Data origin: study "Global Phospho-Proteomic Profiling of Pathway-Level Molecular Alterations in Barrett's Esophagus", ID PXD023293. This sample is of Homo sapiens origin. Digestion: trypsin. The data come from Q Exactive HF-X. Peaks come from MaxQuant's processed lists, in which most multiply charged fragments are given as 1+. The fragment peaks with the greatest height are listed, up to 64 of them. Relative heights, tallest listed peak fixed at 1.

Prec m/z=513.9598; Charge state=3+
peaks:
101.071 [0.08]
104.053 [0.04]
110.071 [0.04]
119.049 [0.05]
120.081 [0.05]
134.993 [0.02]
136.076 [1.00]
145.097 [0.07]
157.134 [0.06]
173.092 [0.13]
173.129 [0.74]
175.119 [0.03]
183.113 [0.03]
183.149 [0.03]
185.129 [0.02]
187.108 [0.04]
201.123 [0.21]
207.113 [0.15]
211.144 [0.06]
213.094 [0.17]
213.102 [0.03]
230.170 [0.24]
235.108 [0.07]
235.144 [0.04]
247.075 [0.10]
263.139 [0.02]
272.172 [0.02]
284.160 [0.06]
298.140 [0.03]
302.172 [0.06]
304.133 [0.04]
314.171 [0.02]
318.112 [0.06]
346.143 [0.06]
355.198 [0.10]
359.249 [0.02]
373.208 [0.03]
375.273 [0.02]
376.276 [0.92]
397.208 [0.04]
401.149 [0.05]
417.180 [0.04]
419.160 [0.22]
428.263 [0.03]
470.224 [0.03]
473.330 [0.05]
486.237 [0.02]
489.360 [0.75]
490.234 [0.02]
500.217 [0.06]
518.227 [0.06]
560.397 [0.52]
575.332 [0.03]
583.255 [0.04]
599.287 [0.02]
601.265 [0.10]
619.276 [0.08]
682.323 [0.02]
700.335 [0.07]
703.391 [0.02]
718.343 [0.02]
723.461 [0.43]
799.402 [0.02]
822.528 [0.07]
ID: TVTAMDVVYALK[+229.1629]
Certainty: high
PTMs: a TMT 6/10/11-plex tag on K12
Formula: C67[13C]4H119N14[15N]O20S
Source protein: Histone H4 (H4C1, P62805)
Protein's organism: Homo sapiens
Observed mass: 1538.858 Da
Peak identities: y1 (376.28); y2 (489.36); y3 (560.40); y4 (723.46); y5 (822.53); b2 (201.12); b3 (302.17); b4 (373.21); b6 (619.28); b7 (718.34); y1-NH3 (359.25); y8-H2O^2 (575.33); b2-H2O (183.11); b3-H2O (284.16); b4-H2O (355.20); b5-H2O (486.24); b6-H2O (601.27); b7-H2O (700.34); b8-H2O (799.40); a2 (173.13); int. TA-CO (145.10); int. AL-CO (157.13); int. TA (173.09); int. AL (185.13); int. YA-CO (207.11); int. YA (235.11); int. VY-CO (235.14); int. MD (247.08); int. VY (263.14); int. TAM (304.13); int. DVV (314.17); int. AMD (318.11); int. MDV (346.14); int. AMDV (417.18); int. TAMD (419.16); imm(M) (104.05); imm(Y) (136.08); intact tag (230.17)